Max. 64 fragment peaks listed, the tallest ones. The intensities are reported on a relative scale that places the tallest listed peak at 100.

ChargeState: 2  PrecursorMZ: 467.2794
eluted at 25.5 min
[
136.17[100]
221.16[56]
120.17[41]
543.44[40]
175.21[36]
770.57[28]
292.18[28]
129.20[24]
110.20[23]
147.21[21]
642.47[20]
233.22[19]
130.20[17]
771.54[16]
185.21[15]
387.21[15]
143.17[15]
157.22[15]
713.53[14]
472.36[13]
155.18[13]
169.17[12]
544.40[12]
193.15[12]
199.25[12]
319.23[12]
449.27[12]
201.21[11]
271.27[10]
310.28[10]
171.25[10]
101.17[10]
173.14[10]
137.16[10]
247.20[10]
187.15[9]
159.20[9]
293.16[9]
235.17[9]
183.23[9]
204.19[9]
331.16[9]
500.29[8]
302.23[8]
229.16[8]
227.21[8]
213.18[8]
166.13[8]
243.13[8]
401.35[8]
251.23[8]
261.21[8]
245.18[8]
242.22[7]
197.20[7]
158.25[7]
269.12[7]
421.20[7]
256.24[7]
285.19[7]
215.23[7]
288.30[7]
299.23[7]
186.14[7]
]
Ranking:
1. YGAVAALIR (99%)
Modified residues: none
Theoretical neutral mass: 932.5444 Da
Intensity explained: 32%
Bonds covered: 8 of 8
Measured neutral mass: 932.544 Da
What each peak is: y1 = 175.21 | y2 = 288.30 | y3 = 401.35 | y4 = 472.36 | y5 = 543.44 | y6 = 642.47 | y7 = 713.53 | y8 = 770.57 | b2 = 221.16 | b3 = 292.18 | y2-NH3 = 271.27 | a2 = 193.15 | y5 isotope = 544.40 | y8 isotope = 771.54

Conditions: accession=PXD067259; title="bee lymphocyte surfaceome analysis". Sample origin: Apis mellifera. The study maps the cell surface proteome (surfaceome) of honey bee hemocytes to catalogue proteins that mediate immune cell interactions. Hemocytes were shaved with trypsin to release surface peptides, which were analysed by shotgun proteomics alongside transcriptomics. Hemolymph hemocytes pelleted, washed with EDTA-DPBS or EDTA-ABC, cell-surface shaving with trypsin 1 h at 37°C, supernatant further digested 16 h, Omix tip cleanup; nano LC (uPAC column) on Orbitrap Exploris 240, 60 min DDA shotgun. Conditions of this sample: material: hemocytes; extract: cell-surface tryptic shaving peptides. Digestion enzyme: trypsin. The measurements used Orbitrap Exploris 240 as the mass spectrometer and HCD for fragmentation. Fragment masses are of low resolution, good to about 0.5 m/z.